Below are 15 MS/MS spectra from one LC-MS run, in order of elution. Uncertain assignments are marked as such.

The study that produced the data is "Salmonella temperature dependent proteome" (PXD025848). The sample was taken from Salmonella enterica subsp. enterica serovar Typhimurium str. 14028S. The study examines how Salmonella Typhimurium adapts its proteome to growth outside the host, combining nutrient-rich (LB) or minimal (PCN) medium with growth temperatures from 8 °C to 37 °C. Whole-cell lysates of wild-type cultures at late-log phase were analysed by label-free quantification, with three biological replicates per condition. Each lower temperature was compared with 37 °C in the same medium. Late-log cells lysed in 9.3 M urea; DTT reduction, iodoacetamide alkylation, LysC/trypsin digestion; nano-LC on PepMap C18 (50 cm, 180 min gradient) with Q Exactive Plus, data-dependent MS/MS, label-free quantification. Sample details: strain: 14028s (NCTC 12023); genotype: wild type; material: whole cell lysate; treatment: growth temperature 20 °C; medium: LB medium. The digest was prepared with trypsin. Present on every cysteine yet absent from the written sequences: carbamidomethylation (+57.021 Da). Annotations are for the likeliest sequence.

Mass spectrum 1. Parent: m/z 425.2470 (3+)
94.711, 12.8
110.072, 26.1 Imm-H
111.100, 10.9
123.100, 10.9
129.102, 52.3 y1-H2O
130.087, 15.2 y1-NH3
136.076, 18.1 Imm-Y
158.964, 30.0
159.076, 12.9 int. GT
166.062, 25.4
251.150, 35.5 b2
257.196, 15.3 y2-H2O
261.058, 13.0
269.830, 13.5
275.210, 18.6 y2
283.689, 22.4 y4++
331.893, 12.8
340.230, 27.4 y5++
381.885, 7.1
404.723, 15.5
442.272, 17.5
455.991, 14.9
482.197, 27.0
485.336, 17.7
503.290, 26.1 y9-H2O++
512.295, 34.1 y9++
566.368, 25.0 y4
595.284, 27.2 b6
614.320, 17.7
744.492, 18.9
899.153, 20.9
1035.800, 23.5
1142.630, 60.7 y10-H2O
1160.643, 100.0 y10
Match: IHGTADIYKKK (prob. 99%)
Precursor error: +0.1 ppm | Cleavages seen: 5 of 10 | Neutral mass: 1272.719 Da

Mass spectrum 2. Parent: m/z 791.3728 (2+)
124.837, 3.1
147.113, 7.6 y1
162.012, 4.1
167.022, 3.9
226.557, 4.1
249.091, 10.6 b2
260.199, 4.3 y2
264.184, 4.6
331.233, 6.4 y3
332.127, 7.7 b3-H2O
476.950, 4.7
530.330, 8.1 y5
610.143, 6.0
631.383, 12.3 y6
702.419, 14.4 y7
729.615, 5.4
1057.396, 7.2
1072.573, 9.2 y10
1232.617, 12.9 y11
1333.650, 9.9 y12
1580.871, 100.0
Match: M(ox)TTCNQQATAQALK (prob. 99%)
Precursor error: +1.5 ppm | Cleavages seen: 9 of 13 | Neutral mass: 1580.731 Da

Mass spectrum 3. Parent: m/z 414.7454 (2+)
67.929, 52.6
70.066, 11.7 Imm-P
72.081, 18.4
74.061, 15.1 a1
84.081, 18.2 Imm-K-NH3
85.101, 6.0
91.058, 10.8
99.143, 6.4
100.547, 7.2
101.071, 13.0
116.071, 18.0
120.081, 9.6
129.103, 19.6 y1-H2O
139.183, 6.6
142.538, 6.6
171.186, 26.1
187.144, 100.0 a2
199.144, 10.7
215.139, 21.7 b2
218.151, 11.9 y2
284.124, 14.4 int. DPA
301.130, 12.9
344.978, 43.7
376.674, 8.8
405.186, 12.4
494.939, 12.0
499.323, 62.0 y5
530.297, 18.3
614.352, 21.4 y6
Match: TLDPAIAK (prob. 90%)
Precursor error: +1.2 ppm | Cleavages seen: 3 of 7 | Neutral mass: 827.476 Da

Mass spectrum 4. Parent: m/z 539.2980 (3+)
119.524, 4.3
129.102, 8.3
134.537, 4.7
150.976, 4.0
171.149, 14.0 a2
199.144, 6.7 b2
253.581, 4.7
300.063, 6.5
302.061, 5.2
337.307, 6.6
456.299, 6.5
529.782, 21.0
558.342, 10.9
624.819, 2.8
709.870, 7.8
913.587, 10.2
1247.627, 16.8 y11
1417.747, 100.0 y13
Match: VVGITNEEAISTARR (prob. 60%)
Neutral mass: 1614.872 Da

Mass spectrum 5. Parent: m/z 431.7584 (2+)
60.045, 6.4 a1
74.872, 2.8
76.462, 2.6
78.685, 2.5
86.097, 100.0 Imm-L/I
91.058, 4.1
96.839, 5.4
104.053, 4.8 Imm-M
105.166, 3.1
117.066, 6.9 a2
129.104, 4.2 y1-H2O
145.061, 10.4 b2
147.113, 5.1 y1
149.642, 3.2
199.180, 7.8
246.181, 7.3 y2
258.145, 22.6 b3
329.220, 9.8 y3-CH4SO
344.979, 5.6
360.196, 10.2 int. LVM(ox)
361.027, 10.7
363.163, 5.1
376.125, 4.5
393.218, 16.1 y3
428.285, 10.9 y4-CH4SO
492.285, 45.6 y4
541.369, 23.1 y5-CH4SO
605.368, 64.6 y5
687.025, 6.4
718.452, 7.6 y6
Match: SGLLVM(ox)VK (prob. 99%)
Precursor error: +3.3 ppm | Cleavages seen: 6 of 7 | Neutral mass: 861.502 Da

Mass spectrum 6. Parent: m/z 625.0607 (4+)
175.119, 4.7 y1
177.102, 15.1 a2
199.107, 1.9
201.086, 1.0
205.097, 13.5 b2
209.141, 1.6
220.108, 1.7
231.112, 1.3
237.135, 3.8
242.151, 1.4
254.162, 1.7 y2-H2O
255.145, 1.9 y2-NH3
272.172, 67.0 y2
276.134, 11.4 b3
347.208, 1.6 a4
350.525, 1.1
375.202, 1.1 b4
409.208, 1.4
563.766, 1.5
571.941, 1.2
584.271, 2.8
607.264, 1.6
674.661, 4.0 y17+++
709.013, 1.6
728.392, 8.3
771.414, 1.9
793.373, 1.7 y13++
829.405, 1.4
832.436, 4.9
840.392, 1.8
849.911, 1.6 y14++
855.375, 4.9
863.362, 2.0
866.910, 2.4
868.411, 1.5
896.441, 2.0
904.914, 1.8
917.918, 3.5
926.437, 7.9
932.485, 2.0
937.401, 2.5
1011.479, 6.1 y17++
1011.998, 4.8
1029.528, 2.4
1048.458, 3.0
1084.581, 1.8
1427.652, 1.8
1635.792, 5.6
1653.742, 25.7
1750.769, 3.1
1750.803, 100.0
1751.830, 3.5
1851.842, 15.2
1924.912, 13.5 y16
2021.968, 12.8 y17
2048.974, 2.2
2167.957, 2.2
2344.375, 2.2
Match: GFAVTPPELTKDDERYPGHDPR (prob. 90%)
Precursor error: +4.1 ppm | Cleavages seen: 9 of 21 | Neutral mass: 2496.214 Da

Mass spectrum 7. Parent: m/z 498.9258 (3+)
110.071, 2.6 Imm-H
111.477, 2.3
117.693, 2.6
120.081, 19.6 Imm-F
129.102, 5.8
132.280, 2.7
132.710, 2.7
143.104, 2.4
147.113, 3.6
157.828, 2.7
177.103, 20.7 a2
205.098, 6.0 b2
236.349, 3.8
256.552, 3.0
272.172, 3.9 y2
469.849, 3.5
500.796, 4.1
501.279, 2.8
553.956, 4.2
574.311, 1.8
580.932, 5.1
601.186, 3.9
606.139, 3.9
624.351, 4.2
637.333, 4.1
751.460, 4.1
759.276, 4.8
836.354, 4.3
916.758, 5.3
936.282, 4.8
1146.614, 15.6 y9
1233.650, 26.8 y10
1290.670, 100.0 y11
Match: GFGSFSLHYRAPR (prob. 90%)
Precursor error: +1.9 ppm | Cleavages seen: 4 of 12 | Neutral mass: 1493.756 Da

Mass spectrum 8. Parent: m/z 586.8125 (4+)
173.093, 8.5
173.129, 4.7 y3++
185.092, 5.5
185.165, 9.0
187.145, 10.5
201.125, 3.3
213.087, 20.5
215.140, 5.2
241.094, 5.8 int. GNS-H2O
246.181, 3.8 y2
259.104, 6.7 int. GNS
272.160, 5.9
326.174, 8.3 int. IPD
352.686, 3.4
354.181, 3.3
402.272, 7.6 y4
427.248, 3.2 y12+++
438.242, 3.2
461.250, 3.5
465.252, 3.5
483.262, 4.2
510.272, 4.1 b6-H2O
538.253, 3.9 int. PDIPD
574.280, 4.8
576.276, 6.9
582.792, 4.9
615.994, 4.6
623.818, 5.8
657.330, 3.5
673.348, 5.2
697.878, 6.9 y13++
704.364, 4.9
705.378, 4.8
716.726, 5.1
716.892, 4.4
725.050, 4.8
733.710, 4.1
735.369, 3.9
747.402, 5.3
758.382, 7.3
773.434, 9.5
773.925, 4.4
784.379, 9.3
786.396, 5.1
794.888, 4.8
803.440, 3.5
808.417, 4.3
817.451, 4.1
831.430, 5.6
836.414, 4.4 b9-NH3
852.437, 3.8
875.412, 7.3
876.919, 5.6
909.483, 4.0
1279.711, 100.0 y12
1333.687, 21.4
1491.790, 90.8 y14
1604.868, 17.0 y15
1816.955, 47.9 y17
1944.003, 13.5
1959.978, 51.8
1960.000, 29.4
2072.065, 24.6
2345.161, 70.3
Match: GVGNSIPDIPDPVARHTTDGVVK (prob. 90%)
Precursor error: +1.1 ppm | Cleavages seen: 8 of 22 | Neutral mass: 2343.221 Da

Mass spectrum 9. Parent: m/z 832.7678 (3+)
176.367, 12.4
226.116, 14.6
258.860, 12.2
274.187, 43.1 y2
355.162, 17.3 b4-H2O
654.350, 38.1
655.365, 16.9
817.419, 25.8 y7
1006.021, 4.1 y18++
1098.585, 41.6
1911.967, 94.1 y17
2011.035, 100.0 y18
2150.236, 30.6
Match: EATALVSQQVRDNPGIYPPADVR (prob. 60%)
Neutral mass: 2495.282 Da

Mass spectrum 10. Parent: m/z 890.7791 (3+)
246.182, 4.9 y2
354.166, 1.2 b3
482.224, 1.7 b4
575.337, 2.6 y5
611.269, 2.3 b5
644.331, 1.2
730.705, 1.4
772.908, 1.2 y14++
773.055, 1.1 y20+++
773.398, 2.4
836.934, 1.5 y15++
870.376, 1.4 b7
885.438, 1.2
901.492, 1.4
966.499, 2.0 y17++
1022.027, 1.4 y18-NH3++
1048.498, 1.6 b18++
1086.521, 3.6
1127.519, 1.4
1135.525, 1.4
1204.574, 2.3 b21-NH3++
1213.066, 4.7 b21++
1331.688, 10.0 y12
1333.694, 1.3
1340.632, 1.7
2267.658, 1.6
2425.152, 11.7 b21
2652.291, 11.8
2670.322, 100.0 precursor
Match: (pyro)-QLEQEQMKQNVPSFRPGDTVEVK (prob. 90%)
Precursor error: +1.3 ppm | Cleavages seen: 10 of 22 | Neutral mass: 2669.315 Da

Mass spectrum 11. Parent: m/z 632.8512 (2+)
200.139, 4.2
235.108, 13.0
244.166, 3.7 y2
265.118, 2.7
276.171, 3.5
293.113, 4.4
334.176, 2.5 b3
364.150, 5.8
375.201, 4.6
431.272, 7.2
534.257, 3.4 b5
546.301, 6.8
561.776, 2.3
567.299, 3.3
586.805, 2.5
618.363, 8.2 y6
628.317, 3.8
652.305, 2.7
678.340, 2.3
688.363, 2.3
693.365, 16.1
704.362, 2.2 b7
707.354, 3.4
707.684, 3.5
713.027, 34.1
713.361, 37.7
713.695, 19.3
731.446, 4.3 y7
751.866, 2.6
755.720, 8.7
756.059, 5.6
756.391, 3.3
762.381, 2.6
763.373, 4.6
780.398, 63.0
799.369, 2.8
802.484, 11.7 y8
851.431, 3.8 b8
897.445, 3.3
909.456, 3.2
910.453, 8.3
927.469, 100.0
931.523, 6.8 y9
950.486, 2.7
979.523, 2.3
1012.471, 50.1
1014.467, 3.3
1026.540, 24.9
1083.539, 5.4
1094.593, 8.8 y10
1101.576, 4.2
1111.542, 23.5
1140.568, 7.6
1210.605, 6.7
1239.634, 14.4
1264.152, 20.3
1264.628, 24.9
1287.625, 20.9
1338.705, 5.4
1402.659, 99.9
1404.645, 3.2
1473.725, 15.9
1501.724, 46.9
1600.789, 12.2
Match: AVYEAIGFVAKP (prob. 90%)
Precursor error: +1.2 ppm | Cleavages seen: 8 of 11 | Neutral mass: 1263.688 Da
Looks chimeric with: DFKPTRELNADDVVFSFDRQK [z=4] - y3 431.27, y4 546.30, y5 693.37, y6 780.40, y7 927.47, y8 1026.54, b9 1101.58, b12 1402.66, b13 1501.72, b14 1600.79

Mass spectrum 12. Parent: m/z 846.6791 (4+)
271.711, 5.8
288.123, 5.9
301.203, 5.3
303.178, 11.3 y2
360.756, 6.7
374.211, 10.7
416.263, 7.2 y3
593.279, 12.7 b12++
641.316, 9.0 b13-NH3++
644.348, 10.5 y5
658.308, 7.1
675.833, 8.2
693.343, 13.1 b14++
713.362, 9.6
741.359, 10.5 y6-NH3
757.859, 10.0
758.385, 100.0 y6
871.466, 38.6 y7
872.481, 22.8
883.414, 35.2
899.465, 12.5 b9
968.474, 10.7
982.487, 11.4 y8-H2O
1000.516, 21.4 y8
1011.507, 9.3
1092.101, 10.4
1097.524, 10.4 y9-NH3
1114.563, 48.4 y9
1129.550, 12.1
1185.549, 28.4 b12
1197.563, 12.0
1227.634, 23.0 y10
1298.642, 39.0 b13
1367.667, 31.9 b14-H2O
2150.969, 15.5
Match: GLTQASRNANDGISIAQTTEGALNEINNNLQR (prob. 90%)
Precursor error: +1.4 ppm | Cleavages seen: 12 of 31 | Neutral mass: 3382.687 Da

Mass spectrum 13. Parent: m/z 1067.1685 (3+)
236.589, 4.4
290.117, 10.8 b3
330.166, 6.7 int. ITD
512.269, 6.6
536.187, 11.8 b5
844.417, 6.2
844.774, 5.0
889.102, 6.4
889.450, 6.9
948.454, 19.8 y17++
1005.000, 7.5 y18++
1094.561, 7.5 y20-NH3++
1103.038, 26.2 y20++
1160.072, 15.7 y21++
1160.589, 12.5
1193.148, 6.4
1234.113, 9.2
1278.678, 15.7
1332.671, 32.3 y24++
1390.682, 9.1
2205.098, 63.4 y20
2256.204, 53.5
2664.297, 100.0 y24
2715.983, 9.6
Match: MGTMDPTFNPVITDDSAAFRQQAVQAMEK (prob. 60%)
Neutral mass: 3198.484 Da

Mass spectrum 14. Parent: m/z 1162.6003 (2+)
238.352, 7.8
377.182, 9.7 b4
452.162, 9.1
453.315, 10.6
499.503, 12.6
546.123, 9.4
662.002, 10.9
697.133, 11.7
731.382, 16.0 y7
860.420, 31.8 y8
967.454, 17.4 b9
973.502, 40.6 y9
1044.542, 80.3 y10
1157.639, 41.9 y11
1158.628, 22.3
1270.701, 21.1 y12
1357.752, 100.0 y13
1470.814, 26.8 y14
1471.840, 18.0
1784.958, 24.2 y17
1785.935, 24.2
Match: TGFAYADQISLLALEQSAQAAR (prob. 90%)
Precursor error: +2.2 ppm | Cleavages seen: 10 of 21 | Neutral mass: 2323.186 Da

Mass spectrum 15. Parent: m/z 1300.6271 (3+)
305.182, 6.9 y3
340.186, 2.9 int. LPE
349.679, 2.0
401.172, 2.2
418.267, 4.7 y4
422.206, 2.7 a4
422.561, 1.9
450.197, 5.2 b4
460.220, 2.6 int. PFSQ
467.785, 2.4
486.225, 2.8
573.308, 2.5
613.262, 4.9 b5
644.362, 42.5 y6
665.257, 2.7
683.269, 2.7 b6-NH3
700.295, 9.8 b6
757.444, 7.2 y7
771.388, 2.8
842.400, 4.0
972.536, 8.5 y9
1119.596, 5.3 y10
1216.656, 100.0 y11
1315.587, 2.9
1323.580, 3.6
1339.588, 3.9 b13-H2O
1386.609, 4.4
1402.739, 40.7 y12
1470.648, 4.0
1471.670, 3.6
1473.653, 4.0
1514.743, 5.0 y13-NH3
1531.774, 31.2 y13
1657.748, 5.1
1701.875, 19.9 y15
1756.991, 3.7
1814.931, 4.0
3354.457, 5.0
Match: ATNYYSPSSEGSILWNDEAIGIEWPFSQLPELSAK (prob. 90%)
Precursor error: +0.4 ppm | Cleavages seen: 13 of 34 | Neutral mass: 3898.859 Da